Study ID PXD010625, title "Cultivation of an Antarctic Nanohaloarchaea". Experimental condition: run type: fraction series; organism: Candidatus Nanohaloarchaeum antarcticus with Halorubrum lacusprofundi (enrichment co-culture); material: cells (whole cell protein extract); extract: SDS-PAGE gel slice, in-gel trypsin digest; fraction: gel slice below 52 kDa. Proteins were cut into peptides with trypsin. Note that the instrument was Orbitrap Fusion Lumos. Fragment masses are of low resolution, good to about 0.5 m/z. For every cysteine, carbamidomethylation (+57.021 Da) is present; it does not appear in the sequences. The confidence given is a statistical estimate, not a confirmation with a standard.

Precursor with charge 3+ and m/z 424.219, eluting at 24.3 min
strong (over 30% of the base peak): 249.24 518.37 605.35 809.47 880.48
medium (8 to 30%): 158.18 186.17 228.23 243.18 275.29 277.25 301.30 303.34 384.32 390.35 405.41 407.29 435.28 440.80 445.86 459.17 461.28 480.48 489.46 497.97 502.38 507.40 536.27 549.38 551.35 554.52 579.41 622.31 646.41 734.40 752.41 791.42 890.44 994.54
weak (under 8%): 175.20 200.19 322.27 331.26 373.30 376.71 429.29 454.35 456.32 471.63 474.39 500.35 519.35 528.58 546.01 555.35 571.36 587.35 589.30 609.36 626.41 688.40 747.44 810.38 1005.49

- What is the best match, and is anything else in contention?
  * YLNAGFSGGEKK [99%]

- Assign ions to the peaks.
  249.24 = a2 | 275.29 = y2 | 277.25 = b2 | 303.34 = y6(2+) | 373.30 = b3-18 | 376.71 = y7(2+) | 405.41 = y8(2+) | 440.80 = y9(2+) | 461.28 = y4 | 497.97 = y10(2+) | 500.35 = y5-18 | 518.37 = y5 | 554.52 = y11(2+) | 587.35 = y6-18 | 605.35 = y6 | 734.40 = y7-18 | 752.41 = y7 | 791.42 = y8-18 | 809.47 = y8 | 880.48 = y9 | 994.54 = y10